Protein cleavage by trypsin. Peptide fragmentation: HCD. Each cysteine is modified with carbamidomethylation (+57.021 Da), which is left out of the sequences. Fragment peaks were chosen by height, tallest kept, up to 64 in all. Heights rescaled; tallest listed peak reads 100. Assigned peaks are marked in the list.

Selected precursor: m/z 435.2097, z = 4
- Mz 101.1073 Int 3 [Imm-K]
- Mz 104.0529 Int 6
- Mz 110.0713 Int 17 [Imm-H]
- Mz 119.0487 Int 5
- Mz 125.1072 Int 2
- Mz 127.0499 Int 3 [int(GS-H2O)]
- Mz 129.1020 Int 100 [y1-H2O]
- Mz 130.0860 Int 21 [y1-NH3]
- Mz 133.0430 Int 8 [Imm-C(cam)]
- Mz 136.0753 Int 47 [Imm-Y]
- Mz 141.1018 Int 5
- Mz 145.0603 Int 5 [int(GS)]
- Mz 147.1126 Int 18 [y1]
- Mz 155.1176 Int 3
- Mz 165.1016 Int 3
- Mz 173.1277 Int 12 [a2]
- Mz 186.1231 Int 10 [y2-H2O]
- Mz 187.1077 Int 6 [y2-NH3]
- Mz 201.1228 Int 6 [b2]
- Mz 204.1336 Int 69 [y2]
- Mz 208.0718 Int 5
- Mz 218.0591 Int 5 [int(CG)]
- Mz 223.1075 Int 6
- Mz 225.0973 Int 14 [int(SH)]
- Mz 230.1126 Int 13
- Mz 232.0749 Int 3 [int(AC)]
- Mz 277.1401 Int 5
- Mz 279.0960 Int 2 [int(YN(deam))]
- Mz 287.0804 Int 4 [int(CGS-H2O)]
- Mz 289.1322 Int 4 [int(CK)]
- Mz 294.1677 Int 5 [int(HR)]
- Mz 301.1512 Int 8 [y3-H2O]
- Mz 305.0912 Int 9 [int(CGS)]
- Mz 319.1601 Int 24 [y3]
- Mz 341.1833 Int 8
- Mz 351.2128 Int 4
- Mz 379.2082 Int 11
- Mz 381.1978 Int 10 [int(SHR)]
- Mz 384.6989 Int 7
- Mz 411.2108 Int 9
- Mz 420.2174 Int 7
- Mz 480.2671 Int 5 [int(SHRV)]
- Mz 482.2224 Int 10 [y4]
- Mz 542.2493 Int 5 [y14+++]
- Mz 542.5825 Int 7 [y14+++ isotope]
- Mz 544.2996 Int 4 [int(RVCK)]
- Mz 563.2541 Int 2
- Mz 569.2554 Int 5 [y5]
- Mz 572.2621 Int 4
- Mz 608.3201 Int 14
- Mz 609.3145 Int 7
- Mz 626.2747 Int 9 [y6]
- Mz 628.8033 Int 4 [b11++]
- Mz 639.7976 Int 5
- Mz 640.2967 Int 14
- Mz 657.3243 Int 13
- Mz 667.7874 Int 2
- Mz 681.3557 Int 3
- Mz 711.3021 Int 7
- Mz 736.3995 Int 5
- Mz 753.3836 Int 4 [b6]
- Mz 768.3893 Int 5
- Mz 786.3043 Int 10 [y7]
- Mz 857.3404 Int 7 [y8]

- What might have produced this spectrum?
  LSHRVCKACGSYN(deam)GK [very high]

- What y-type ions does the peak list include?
  y1, y2, y3, y4, y5, y6, y7, y8 and y14.